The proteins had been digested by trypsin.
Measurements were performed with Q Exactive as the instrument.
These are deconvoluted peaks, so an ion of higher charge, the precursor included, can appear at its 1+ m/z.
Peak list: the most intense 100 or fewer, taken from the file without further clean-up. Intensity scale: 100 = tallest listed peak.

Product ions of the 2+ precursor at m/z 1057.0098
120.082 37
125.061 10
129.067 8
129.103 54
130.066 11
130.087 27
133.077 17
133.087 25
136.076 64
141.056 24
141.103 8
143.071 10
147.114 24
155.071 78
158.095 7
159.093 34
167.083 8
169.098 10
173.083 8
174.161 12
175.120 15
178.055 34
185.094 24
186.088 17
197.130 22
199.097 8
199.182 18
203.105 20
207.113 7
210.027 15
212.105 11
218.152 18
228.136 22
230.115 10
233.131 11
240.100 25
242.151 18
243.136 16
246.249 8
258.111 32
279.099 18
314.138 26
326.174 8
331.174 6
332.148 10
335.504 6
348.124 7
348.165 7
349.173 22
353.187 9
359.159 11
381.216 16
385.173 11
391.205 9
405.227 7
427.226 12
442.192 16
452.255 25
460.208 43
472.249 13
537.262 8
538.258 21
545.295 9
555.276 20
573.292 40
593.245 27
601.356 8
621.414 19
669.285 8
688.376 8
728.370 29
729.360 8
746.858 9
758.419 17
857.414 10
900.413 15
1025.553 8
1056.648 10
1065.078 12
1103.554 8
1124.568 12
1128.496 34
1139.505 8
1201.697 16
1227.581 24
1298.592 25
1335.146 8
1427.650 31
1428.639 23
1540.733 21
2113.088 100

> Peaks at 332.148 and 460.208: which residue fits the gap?
A difference of 128.060 is observed; it matches glutamine (Q), residue mass 128.059.

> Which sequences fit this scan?
1. TTEQLIEAVNNGDFEAYAK: 99%

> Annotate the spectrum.
120.08 is immonium F, 129.10 is y1-H2O, 130.09 is y1-NH3, 136.08 is immonium Y, 147.11 is y1, 185.09 is b2-H2O, 203.11 is b2, 218.15 is y2, 314.14 is b3-H2O, 332.15 is b3, 359.16 is int(TEQ), 381.22 is y3, 442.19 is b4-H2O, 452.26 is y4, 460.21 is b4, 545.30 is a5, 555.28 is b5-H2O, 573.29 is b5, 728.37 is y6, 900.41 is y8, 1128.50 is y10, 1227.58 is y11, 1298.59 is y12, 1427.65 is y13, 1540.73 is y14

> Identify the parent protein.
Calcium/calmodulin-dependent protein kinase type II subunit beta (CAMK2B, Q13554), residues 541 to 559.

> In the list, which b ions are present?
b2, b3, b4 and b5.

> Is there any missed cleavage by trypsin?
Zero missed sites.

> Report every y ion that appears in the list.
y1, y2, y3, y4, y6, y8, y10, y11, y12, y13 and y14.